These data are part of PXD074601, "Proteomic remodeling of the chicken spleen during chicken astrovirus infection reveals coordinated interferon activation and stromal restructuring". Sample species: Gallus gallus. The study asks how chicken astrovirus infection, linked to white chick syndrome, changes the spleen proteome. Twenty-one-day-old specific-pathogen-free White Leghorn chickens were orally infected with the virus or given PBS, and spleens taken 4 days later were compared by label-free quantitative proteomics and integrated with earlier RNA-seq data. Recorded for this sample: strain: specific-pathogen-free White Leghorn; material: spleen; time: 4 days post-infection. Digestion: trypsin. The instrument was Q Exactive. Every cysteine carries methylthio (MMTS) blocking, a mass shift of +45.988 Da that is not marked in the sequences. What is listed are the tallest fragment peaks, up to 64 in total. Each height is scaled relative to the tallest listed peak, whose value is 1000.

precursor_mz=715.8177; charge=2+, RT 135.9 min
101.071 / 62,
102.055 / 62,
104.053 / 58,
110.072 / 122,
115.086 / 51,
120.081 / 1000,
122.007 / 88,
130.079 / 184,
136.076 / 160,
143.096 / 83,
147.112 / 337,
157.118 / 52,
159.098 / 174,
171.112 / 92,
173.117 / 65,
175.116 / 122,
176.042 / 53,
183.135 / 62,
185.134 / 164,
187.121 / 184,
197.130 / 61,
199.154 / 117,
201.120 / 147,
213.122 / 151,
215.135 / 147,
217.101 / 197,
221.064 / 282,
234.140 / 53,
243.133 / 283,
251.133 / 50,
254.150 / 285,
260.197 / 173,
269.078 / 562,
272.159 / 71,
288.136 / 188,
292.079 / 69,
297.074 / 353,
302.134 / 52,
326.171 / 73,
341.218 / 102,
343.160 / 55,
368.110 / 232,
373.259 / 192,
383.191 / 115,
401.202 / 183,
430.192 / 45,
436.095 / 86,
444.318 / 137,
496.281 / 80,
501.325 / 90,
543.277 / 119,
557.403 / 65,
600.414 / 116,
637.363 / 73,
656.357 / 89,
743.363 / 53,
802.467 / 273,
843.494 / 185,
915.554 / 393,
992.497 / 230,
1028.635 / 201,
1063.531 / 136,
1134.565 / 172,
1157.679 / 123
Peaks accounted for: {"y1": 147.112, "y2": 260.197, "y4": 444.318, "y5": 557.403, "y8": 843.494, "y9": 992.497, "y10": 1063.531, "y11": 1134.565, "b2": 297.074, "b3": 368.110, "a2": 269.078, "int. CAA": 292.079, "int. NDI": 343.160, "int. CGND": 436.095, "imm F": 120.081}
Best match: FCAACGNDIALLK
Reliability: 99%
Also possible: none
PTMs: only the fixed ones
Theoretical neutral mass: 1429.6226 Da
Cleavages seen: 8 of 12
Source protein: Chymotrypsin like elastase 3B (CELA3B, A0A8V0YWP8)
Measured neutral mass: 1429.621 Da
Order not fixed by the main ion series: F1-C2, G6-D8, A10-L11
Probably co-isolated: GTIEILSDVQLIK (2+, m/z 714.92): b3 272.159, b4 401.202, y7 802.467, y8 915.554, y9 1028.635, y10 1157.679